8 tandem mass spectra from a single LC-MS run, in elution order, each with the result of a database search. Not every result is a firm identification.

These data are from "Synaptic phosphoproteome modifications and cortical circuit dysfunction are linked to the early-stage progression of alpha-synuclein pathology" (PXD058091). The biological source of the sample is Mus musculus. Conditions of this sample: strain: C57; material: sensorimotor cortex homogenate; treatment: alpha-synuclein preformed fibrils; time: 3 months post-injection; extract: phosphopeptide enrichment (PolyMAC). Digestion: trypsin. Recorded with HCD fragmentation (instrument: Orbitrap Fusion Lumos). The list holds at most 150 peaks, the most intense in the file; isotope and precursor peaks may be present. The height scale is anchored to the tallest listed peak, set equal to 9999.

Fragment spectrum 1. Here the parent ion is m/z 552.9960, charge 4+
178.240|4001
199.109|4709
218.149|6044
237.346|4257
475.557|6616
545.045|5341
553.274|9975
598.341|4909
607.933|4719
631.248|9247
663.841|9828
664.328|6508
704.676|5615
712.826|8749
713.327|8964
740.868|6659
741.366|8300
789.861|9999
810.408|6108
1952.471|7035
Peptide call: TPGC(cam)QSPGPGHRS(ph)PDSGHVAK
Estimated confidence: 90%
Ion assignments: 199.109 b2 | 218.149 y2 | 475.557 y13+++ | 598.341 y6 | 631.248 b6 | 663.841 y13-H3PO4++ | 712.826 y13++ | 713.327 y13++ 13C | 740.868 y15-H3PO4++ | 741.366 y15-H3PO4++ 13C | 789.861 y15++ | 810.408 y8

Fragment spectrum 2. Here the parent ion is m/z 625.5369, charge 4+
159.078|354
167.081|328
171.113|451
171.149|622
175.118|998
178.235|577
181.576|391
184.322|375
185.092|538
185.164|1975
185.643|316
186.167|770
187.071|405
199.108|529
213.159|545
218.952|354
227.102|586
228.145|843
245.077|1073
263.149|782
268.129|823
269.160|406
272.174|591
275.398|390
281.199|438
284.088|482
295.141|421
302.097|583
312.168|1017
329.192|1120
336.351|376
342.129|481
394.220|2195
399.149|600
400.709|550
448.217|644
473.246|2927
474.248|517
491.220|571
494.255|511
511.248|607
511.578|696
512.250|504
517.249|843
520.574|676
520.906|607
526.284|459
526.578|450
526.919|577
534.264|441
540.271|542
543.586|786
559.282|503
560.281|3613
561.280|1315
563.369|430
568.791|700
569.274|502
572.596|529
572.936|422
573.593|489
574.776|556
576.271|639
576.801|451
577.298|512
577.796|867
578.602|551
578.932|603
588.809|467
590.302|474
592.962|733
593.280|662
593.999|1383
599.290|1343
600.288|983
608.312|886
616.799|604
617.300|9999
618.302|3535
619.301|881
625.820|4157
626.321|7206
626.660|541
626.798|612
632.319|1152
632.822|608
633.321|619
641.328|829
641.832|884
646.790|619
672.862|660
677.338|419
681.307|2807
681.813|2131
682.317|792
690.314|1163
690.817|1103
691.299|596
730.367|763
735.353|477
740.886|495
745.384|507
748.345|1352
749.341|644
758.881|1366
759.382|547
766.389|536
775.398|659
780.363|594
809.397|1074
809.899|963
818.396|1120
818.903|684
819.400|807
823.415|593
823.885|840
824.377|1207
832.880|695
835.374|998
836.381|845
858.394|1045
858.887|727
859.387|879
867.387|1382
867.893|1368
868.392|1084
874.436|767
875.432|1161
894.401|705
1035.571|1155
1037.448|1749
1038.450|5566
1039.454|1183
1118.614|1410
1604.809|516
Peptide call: RAPS(ph)PTAHLHSGSPTSSMGSGSPGR
Estimated confidence: 95%
Ion assignments: 175.118 y1 | 228.145 b2 | 312.168 y3-NH3 | 329.192 y3 | 394.220 b4-H3PO4 | 400.709 b8-H3PO4++ | 473.246 y5 | 474.248 y5 13C | 526.578 b15+++ | 560.281 y6 | 561.280 y6 13C | 574.776 b10++ | 599.290 y7-H2O | 600.288 y7-H2O 13C | 617.300 y7 | 618.302 y7 13C | 619.301 y7 13C2 | 641.328 b13-H3PO4++ | 641.832 b13-H3PO4++ 13C | 646.790 b12++ | 681.307 b13-H2O++ | 681.813 b13-H2O++ 13C | 682.317 b13-H2O++ 13C2 | 690.314 b13++ | 690.817 b13++ 13C | 748.345 y8 | 780.363 b15-H2O++ | 823.885 b16-H2O++ | 824.377 b16-NH3++ | 832.880 b16++ | 835.374 y9 | 836.381 y9 13C | 867.387 b17-H2O++ | 867.893 b17-H2O++ 13C | 868.392 b17-H2O++ 13C2

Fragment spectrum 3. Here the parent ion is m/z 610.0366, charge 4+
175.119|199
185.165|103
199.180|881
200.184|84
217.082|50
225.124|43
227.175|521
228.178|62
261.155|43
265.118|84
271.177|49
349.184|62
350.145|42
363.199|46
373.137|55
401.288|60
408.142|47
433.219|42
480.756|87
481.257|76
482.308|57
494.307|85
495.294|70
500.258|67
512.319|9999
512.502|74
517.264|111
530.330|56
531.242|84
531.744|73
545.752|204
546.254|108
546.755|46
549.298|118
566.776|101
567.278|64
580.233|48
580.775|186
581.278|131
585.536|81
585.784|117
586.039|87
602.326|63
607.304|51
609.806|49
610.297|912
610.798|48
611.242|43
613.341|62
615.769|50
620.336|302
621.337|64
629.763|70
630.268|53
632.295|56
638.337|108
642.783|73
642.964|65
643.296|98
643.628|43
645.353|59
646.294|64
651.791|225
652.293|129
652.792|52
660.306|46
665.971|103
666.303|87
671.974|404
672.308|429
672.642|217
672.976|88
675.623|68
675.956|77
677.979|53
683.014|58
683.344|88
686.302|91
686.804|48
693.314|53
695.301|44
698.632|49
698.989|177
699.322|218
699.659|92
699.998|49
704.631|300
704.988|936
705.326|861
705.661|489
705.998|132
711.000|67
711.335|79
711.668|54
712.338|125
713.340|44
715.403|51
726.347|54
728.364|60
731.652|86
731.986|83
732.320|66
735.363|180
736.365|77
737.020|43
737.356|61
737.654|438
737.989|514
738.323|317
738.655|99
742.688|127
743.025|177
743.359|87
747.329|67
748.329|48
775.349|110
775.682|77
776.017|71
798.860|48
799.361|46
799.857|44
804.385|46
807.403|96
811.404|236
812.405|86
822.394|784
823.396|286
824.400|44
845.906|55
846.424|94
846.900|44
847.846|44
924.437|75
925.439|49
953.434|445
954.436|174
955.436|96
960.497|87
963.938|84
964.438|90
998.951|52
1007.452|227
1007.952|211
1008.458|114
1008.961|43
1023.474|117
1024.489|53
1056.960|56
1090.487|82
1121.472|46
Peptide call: ILVSSSRPQS(ph)PDHMSDASISSR
Estimated confidence: 60%
Other possibilities: ILVS(ph)SSRPQSPDHMSDASISSR, 15%; ILVSS(ph)SRPQSPDHMSDASISSR, 10%; ILVSSS(ph)RPQSPDHMSDASISSR, 10%
The peaks do not settle the modification site.
Ion assignments under the best match: 175.119 y1 | 199.180 a2 | 200.184 a2 13C | 227.175 b2 | 228.178 b2 13C | 349.184 y3 | 350.145 int PDH | 545.752 y10++ | 546.254 y10++ 13C | 546.755 y10++ 13C2 | 549.298 y5 | 585.536 prec-H3PO4++++ | 585.784 prec-H3PO4++++ 13C | 586.039 prec-H3PO4++++ 13C2 | 602.326 y6-H2O | 620.336 y6 | 621.337 y6 13C | 642.783 y12-H2O++ | 651.791 y12++ | 652.293 y12++ 13C | 652.792 y12++ 13C2 | 675.623 y18+++ | 675.956 y18+++ 13C | 686.302 y13-H3PO4++ | 686.804 y13-H3PO4++ 13C | 704.631 y19+++ | 735.363 y7 | 736.365 y7 13C | 737.654 y20+++ | 737.989 y20+++ 13C | 738.323 y20+++ 13C2 | 738.655 y20+++ 13C3 | 775.349 y21+++ | 775.682 y21+++ 13C | 776.017 y21+++ 13C2 | 798.860 y15-H3PO4++ | 799.361 y15-H3PO4++ 13C | 799.857 y15-H3PO4++ 13C2 | 804.385 y8-H2O | 822.394 y8 | 823.396 y8 13C | 824.400 y8 13C2 | 847.846 y15++ | 953.434 y9 | 954.436 y9 13C | 955.436 y9 13C2 | 963.938 y18-H3PO4++ | 964.438 y18-H3PO4++ 13C | 1007.452 y19-H3PO4++ | 1007.952 y19-H3PO4++ 13C | 1008.458 y19-H3PO4++ 13C2 | 1008.961 y19-H3PO4++ 13C3 | 1090.487 y10

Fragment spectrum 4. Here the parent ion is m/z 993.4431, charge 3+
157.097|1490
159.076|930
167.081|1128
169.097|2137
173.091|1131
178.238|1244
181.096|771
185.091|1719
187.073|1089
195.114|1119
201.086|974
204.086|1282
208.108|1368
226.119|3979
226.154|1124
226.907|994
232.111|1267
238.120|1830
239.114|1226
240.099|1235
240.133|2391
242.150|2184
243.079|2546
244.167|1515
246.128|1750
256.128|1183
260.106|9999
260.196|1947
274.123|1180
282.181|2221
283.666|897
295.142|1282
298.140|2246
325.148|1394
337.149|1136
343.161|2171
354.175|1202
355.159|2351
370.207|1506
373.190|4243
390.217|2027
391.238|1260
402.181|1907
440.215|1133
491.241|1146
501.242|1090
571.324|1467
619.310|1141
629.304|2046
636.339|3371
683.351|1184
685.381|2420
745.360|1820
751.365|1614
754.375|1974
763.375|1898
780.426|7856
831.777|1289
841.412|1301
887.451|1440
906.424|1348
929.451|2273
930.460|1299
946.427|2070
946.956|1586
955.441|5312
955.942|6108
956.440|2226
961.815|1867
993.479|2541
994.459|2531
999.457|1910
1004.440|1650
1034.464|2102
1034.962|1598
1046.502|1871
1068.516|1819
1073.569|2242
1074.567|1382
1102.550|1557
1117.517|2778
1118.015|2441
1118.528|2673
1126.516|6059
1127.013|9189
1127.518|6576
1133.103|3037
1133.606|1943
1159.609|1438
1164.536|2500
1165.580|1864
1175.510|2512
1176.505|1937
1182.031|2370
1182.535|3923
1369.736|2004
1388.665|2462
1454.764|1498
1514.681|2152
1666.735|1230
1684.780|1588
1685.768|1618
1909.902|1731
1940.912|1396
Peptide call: VC(cam)LQQPSASPQGGSSFES(ph)RGSDTGSMLK
Estimated confidence: 35%
Other possibilities: VC(cam)LQQPSASPQGGSS(ph)FESRGSDTGSMLK, 20%; VC(cam)LQQPSASPQGGSSFESRGS(ph)DTGSMLK, 15%; VC(cam)LQQPSASPQGGS(ph)SFESRGSDTGSMLK, 15%
The peaks do not settle the modification site.
Ion assignments under the best match: 232.111 a2 | 238.120 int PSA-H2O | 256.128 int PSA | 260.106 b2 | 260.196 y2 | 343.161 int PSAS | 354.175 int QQP | 370.207 int LQQ | 373.190 b3 | 391.238 y3 | 402.181 int C(cam)LQ | 440.215 int PSASP | 619.310 y6-NH3 | 629.304 b5 | 636.339 y6 | 751.365 y7 | 955.441 y19-H3PO4++ | 955.942 y19-H3PO4++ 13C | 956.440 y19-H3PO4++ 13C2 | 1034.464 y21-H3PO4++ | 1034.962 y21-H3PO4++ 13C | 1068.516 b10 | 1126.516 y23-H3PO4++ | 1127.013 y23-H3PO4++ 13C | 1127.518 y23-H3PO4++ 13C2 | 1175.510 y23++

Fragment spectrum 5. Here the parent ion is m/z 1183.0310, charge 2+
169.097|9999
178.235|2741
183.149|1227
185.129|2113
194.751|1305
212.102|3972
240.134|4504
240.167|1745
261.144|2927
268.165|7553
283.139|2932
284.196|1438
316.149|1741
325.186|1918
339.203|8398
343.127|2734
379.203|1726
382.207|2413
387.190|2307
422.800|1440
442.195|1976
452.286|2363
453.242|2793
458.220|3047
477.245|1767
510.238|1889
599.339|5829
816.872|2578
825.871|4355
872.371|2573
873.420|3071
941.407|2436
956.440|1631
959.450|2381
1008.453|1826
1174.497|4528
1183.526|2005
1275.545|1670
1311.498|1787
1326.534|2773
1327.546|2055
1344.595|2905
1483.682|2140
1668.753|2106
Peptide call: EKEAAGGNDSSGATS(ph)PINPAVALE
Estimated confidence: 90%
Ion assignments: 240.134 b2-H2O | 261.144 y2 | 268.165 int PAV | 283.139 int NPA | 284.196 int VAL | 325.186 int PIN | 339.203 int PAVA | 382.207 int NPAV | 387.190 b3 | 452.286 int PAVAL | 458.220 b4 | 599.339 y6 | 872.371 b9 | 1174.497 b13 | 1275.545 b14 | 1668.753 b18-H3PO4

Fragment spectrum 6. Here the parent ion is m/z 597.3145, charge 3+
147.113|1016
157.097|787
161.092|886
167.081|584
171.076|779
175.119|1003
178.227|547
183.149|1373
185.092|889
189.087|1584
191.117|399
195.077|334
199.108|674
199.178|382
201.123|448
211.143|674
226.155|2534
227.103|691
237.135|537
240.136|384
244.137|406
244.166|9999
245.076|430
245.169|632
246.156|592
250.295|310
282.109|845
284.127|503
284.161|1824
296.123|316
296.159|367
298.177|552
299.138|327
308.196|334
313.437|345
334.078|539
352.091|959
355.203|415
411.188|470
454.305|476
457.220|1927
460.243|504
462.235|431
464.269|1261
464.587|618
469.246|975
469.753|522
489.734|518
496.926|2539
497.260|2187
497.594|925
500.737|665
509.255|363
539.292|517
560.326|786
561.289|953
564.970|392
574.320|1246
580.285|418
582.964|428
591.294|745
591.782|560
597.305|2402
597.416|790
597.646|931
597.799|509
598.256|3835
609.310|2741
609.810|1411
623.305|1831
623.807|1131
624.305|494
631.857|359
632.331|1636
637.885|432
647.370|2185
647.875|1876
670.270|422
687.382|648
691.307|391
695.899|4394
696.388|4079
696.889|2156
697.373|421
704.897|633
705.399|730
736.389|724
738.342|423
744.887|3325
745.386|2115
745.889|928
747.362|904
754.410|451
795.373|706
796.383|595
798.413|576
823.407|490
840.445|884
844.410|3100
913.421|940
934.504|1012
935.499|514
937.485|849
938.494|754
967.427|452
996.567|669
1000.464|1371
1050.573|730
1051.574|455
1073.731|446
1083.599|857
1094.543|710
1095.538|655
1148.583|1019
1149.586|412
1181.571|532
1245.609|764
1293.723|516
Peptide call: TSLPPISPGRYS(ph)PIPK
Estimated confidence: 95%
Ion assignments: 147.113 y1 | 161.092 a2 | 171.076 b2-H2O | 189.087 b2 | 226.155 y2-H2O | 244.166 y2 | 245.169 y2 13C | 284.161 b3-H2O | 298.177 int SLP | 308.196 int LPP | 454.305 y4 | 496.926 y13+++ | 497.260 y13+++ 13C | 497.594 y13+++ 13C2 | 591.294 y10++ | 647.370 y12-H3PO4++ | 647.875 y12-H3PO4++ 13C | 695.899 y13-H3PO4++ | 696.388 b7 | 744.887 y13++ | 745.386 y13++ 13C | 745.889 y13++ 13C2 | 996.567 y9-H3PO4 | 1083.599 y10-H3PO4 | 1094.543 y9 | 1095.538 y9 13C | 1181.571 y10 | 1293.723 y12-H3PO4

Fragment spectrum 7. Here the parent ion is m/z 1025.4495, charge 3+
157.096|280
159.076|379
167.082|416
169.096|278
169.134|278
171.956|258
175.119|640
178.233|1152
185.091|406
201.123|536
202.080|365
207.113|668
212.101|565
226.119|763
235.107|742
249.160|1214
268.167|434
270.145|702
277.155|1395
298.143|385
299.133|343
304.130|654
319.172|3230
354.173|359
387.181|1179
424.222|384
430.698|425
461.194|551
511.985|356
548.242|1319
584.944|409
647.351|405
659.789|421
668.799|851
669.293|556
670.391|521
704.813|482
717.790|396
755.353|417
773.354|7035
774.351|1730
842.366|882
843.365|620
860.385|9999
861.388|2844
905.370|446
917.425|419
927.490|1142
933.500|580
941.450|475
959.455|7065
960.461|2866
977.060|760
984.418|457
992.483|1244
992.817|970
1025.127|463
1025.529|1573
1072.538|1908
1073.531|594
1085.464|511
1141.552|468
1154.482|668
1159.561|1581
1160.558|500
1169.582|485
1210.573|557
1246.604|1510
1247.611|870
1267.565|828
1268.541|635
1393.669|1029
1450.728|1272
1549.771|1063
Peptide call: IYIDS(ph)PTNTS(ph)ISAASFSSLVSPQGGDGSR
Estimated confidence: 40%
Other possibilities: IYIDS(ph)PTNTSISAAS(ph)FSSLVSPQGGDGSR, 25%; IYIDS(ph)PTNTSIS(ph)AASFSSLVSPQGGDGSR, 10%; IYIDS(ph)PTNT(ph)SISAASFSSLVSPQGGDGSR, 10%
The peaks do not settle the modification site.
Ion assignments under the best match: 157.096 int SP-CO | 159.076 int SA | 167.082 int SP-H2O | 175.119 y1 | 185.091 int SP | 201.123 int IS | 207.113 int SF-CO | 226.119 int PQ | 235.107 int SF | 249.160 a2 | 277.155 b2 | 319.172 y3 | 387.181 y8++ | 430.698 y9++ | 548.242 y6 | 773.354 y8 | 774.351 y8 13C | 860.385 y9 | 861.388 y9 13C | 941.450 y10-H2O | 959.455 y10 | 960.461 y10 13C | 1072.538 y11 | 1085.464 b9 | 1141.552 y12-H2O | 1154.482 b10-H3PO4 | 1159.561 y12 | 1160.558 y12 13C | 1246.604 y13 | 1247.611 y13 13C | 1267.565 b11-H3PO4 | 1393.669 y14

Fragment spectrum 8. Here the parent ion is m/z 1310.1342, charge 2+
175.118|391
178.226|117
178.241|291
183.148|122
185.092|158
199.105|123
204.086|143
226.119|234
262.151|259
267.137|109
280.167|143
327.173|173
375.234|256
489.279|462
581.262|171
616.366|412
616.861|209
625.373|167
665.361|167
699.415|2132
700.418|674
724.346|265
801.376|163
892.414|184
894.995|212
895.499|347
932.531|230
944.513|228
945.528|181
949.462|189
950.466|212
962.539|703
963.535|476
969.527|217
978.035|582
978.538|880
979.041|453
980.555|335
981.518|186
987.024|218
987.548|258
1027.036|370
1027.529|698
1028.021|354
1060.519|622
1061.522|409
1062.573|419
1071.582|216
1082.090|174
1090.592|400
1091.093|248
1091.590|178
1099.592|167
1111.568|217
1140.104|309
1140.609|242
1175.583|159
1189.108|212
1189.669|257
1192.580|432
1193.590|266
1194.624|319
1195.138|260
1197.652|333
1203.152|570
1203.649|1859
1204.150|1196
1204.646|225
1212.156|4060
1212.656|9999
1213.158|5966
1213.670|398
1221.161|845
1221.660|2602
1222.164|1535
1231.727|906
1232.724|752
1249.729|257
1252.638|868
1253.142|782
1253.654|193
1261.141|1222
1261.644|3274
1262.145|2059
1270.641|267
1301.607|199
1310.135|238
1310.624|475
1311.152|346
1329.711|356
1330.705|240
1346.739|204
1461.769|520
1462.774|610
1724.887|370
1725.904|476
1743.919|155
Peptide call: GSVGPAPS(ph)LSELDLRPPS(ph)PINLSR
Estimated confidence: 50%
Other possibilities: GS(ph)VGPAPSLSELDLRPPS(ph)PINLSR, 25%; GSVGPAPSLS(ph)ELDLRPPS(ph)PINLSR, 10%
The peaks do not settle the modification site.
Ion assignments under the best match: 175.118 y1 | 226.119 b3-H2O | 262.151 y2 | 375.234 y3 | 489.279 y4 | 699.415 y6 | 700.418 y6 13C | 894.995 y16-H3PO4++ | 895.499 y16-H3PO4++ 13C | 962.539 y9-H3PO4 | 963.535 y9-H3PO4 13C | 1027.036 y18-H3PO4++ | 1027.529 y18-H3PO4++ 13C | 1060.519 y9 | 1061.522 y9 13C | 1189.108 y22-H3PO4++ | 1192.580 b13-H3PO4 | 1193.590 b13-H3PO4 13C | 1231.727 y11-H3PO4 | 1232.724 y11-H3PO4 13C | 1261.141 prec-H3PO4++ | 1261.644 prec-H3PO4++ 13C | 1262.145 prec-H3PO4++ 13C2 | 1310.135 prec++ | 1329.711 y11 | 1330.705 y11 13C | 1461.769 b15-H3PO4 | 1462.774 b15-H3PO4 13C